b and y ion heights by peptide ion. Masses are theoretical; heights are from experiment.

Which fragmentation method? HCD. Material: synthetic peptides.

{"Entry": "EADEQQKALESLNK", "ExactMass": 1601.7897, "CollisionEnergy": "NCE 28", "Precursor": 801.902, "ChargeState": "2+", "moz": [147.113,261.156,316.114,374.240,445.157,461.272,573.215,579.828,590.314,615.286,644.349,701.274,701.862,703.398,728.849,737.381,774.436,829.369,900.406,902.531,1013.490,1030.589,1142.532,1158.648,1229.564,1342.649,1456.691], "int": [34,100,18,20,20,86,24,21,52,8,92,28,63,56,5,39,92,7,39,65,46,51,52,25,19,17,10], "ann": ["y1","y2","b3","y3","b4","y4","b5","y10 2+","y5","b11 2+","y11 2+","b6","y12 2+","y6","b13 2+","y13 2+","y7","b7","b8","y8","b9","y9","b10","y10","b11","b12","b13"]}

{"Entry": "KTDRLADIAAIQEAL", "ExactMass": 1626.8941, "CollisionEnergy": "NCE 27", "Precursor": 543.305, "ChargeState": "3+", "moz": [132.102,173.092,203.139,332.182,400.717,457.259,460.240,492.777,528.296,584.838,614.362,648.867,685.399,699.883,713.388,748.907,800.426,913.510,984.547,1055.584,1168.668], "int": [30,2,25,3,1,3,2,12,100,67,1,58,3,3,64,15,3,3,4,14,9], "ann": ["y1","b3 2+","y2","y3","b7 2+","b8 2+","y4","b9 2+","b10 2+","b11 2+","b5","b12 2+","b6","y13 2+","b13 2+","b14 2+","b7","b8","b9","b10","b11"]}

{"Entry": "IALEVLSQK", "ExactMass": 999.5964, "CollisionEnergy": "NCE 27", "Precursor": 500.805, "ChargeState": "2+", "moz": [147.113,185.128,275.171,298.213,362.203,408.745,427.255,475.287,526.324,574.356,703.398,816.483,887.520], "int": [8,59,3,9,17,16,7,16,5,31,46,100,57], "ann": ["y1","b2","y2","b3","y3","y7 2+","b4","y4","b5","y5","y6","y7","y8"]}

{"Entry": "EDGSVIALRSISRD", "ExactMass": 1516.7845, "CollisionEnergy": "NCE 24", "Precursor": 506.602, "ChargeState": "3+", "moz": [245.077,367.201,377.178,423.743,459.262,515.804,565.338,577.294,608.854,637.365,694.878], "int": [3,3,2,9,64,100,38,1,6,26,6], "ann": ["b2","y6 2+","y3","y7 2+","y8 2+","y9 2+","y10 2+","y5","y11 2+","y12 2+","y13 2+"]}

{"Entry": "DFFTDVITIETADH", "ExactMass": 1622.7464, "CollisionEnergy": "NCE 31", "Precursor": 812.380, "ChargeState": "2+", "moz": [156.077,263.103,271.104,342.141,410.171,443.188,450.227,572.231,626.246,685.315,786.363,899.447,998.515,1113.542,1214.590,1361.658], "int": [100,94,33,20,23,49,13,47,16,33,83,79,32,31,47,18], "ann": ["y1","b2","y2","y3","b3","y4","y8 2+","y5","b5","y6","y7","y8","y9","y10","y11","y12"]}

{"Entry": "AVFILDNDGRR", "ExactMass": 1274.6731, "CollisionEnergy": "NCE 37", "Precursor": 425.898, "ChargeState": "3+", "moz": [171.113,175.119,194.624,252.138,309.159,318.181,331.220,366.673,388.242,423.215,431.265,479.757,503.268,553.291,602.825,617.311,732.338,845.422], "int": [41,71,58,4,100,6,1,22,22,75,3,43,1,44,2,3,3,2], "ann": ["b2","y1","y3 2+","y4 2+","y5 2+","b3","y2","y6 2+","y3","y7 2+","b4","y8 2+","y4","y9 2+","y10 2+","y5","y6","y7"]}